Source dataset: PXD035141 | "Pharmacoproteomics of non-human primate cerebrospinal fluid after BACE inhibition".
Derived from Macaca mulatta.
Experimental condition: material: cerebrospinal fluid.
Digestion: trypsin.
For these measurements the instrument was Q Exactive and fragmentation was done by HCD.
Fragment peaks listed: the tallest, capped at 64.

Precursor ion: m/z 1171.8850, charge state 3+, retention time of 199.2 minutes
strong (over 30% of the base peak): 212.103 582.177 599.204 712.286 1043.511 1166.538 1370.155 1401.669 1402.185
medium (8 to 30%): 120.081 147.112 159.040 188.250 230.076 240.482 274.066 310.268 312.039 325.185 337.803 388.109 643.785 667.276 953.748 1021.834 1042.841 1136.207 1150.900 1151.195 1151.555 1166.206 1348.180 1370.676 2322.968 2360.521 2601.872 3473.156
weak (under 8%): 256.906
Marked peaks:
| m/z | ion |
|---|---|
| 147.112 | y1 |
| 1401.669 | y24++ |
| 159.040 | b1 |
| 274.066 | b2 |
| 388.109 | b3 |
| 599.204 | b5 |
| 712.286 | b6 |
| 582.177 | b5-NH3 |
| 1166.206 | prec-NH3+++ |
| 325.185 | int PNL |
| 120.081 | imm(F) |
| 1166.538 | prec-NH3+++ M+1 |
Match: [+43.0058]-DDNPNLPPLVRPEVDVM[+15.9949]C[+57.0215]TAFHDNEATFLK
Confidence: unlikely, 30%